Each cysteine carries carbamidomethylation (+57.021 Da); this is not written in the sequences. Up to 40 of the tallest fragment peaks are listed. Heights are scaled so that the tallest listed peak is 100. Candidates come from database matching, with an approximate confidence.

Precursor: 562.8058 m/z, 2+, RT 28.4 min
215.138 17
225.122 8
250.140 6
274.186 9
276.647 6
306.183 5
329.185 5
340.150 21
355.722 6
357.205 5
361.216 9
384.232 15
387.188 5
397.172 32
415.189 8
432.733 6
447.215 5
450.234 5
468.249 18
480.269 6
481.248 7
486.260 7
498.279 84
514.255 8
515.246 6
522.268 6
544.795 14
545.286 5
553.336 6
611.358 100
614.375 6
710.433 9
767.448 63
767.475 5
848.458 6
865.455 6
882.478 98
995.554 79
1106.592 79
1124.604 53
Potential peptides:
  ELDGVLHSVR: 99%
Mass error: -1.4 ppm | Explained intensity: 78% | Cleavages seen: 8 of 9 | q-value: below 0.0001 | Source protein: Protein usg (usg, P12288) | Location: 58-67 | Protein's organism: Caulobacter vibrioides
Marked peaks:
m/z 611.358: y(5)
m/z 882.478: y(8)
m/z 498.279: y(4)
m/z 995.554: y(9)
m/z 767.448: y(7)
m/z 1124.604: precursor
m/z 397.172: b(4)-18
m/z 340.150: b(3)-18
m/z 215.138: a(2)
m/z 384.232: y(7)^2
m/z 361.216: y(3)
m/z 710.433: y(6)
m/z 274.186: y(2)
m/z 225.122: b(2)-18
m/z 514.255: b(5)
m/z 415.189: b(4)
m/z 481.248: y(4)-17
m/z 480.269: y(4)-18
m/z 355.722: y(6)^2
m/z 865.455: y(8)-17
m/z 432.733: y(8)-18^2
m/z 306.183: y(5)^2
m/z 387.188: a(4)

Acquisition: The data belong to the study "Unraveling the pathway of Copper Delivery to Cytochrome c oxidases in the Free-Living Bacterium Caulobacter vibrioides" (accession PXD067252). organism=Caulobacter vibrioides NA1000. The sample: strain: NA1000; material: whole cells. Protease for the digest: trypsin. Acquisition instrument: timsTOF Pro.